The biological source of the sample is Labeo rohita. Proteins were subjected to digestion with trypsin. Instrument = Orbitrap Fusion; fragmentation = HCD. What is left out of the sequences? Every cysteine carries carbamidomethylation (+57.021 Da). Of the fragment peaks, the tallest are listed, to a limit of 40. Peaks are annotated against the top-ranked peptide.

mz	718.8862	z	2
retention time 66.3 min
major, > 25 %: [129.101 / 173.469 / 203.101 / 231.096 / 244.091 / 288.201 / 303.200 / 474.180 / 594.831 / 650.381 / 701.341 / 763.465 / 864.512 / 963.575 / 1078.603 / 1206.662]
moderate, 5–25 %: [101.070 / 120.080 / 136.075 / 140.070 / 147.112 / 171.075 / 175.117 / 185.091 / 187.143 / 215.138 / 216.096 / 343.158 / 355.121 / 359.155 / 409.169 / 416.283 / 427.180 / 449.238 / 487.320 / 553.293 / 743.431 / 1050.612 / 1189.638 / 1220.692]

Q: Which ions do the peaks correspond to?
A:
m/z 147.112: y1
m/z 303.200: y3
m/z 416.283: y4
m/z 487.320: y5
m/z 650.381: y6
m/z 763.465: y7
m/z 864.512: y8
m/z 963.575: y9
m/z 1206.662: y11
m/z 231.096: b2
m/z 474.180: b4
m/z 129.101: y1-H2O
m/z 1189.638: y11-NH3
m/z 594.831: y11-H2O++
m/z 203.101: a2
m/z 187.143: internal TI-CO
m/z 215.138: internal TI
m/z 216.096: internal EN-CO
m/z 244.091: internal EN
m/z 343.158: internal ENV
m/z 449.238: internal TIYA
m/z 136.075: immonium Y

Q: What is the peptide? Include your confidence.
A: TEENVTIYAIGVK - very high, 99%

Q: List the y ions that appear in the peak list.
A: y1, y3, y4, y5, y6, y7, y8, y9 and y11.